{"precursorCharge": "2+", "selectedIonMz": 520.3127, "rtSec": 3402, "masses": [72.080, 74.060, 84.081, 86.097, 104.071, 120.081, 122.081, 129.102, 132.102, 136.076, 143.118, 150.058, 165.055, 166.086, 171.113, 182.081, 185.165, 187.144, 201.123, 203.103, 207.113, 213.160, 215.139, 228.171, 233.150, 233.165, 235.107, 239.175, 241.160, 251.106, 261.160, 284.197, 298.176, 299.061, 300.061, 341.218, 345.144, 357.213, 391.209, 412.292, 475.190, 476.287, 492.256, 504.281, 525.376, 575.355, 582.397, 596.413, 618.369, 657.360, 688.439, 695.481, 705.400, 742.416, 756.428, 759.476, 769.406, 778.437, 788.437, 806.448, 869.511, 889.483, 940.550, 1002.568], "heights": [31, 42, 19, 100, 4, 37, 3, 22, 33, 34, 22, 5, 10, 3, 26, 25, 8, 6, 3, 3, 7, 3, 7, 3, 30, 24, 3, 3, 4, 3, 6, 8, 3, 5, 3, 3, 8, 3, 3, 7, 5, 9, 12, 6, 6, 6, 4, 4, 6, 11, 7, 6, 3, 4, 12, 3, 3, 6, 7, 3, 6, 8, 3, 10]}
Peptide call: VAIVKALYY - 0.99
Formula: C52H82N10O12 | Intensity explained: 48% | Bonds covered: 7 of 8 | From protein: Dual specificity mitogen-activated protein kinase kinase 7 (MAP2K7, O14733) | Protein's organism: Homo sapiens | Stretches of unproven order: K5-A6
Ions assigned: 72.080 (Imm-V); 84.081 (Imm-K-NH3); 86.097 (Imm-L/I); 136.076 (Imm-Y); 143.118 (a2); 171.113 (b2); 182.081 (y1); 185.165 (IV-CO internal); 213.160 (IV internal); 228.171 (VK internal); 284.197 (b3); 345.144 (y2); 412.292 (AIVK internal); 476.287 (KALY internal); 582.397 (b6); 657.360 (y5); 695.481 (b7); 756.428 (y6); 869.511 (y7); 940.550 (y8)

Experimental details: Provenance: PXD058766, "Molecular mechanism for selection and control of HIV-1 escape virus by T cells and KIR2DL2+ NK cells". The study covers Homo sapiens and Human immunodeficiency virus 1. Sample conditions: strain: CD4.221-C*12:02; material: B lymphoblastoid cells; treatment: HIV-1 NL4-3 PolV472A infection; genotype: virus Pol V472A mutant; time: 3 days post infection; extract: HLA class I peptides (W6/32 immunoprecipitation); fraction: odd fraction pool. The peptides were measured without protease digestion. The experiment used Q Exactive HF as its mass spectrometer.